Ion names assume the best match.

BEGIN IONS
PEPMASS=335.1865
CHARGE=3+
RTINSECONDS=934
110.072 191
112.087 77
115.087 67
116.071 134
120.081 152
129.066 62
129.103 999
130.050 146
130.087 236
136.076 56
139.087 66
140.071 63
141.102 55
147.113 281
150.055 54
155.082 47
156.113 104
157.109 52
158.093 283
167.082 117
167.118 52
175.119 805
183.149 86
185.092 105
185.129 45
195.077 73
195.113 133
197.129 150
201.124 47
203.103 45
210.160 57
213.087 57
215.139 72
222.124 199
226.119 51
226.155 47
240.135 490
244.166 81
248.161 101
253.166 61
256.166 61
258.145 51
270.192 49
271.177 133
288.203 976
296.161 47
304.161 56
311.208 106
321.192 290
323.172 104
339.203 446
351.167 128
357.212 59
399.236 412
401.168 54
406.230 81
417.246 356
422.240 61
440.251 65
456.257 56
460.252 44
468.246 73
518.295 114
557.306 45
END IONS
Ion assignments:
immonium R-NH3	112.087
y1-H2O	157.109
y1-NH3	158.093
y1	175.119
b2-H2O	240.135
b2	258.145
y2-H2O	270.192
y2-NH3	271.177
y2	288.203
b3-H2O	339.203
b3	357.212
y3-H2O	399.236
y3	417.246
b4-H2O	468.246
y4	518.295
Interpretation: EKVETELR
Certainty: 99%
Other contenders: nothing close
Theoretical neutral mass: 1002.5346 Da
Precursor mass error: +3.1 ppm
Organism: Mus musculus

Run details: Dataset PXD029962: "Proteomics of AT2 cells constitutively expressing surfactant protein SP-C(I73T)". Material from Mus musculus was analysed. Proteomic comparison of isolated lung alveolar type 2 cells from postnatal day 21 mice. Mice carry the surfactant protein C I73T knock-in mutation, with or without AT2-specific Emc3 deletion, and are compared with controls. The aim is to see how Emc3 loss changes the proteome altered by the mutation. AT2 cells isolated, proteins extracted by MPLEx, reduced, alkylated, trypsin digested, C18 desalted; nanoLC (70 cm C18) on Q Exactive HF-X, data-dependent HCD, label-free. Conditions of this sample: strain: C57BL/6J; material: isolated lung alveolar type 2 cells; genotype: Sftpc I73T knock-in (I73T/CreERT). Protein digestion was performed with trypsin. Fragmentation = HCD.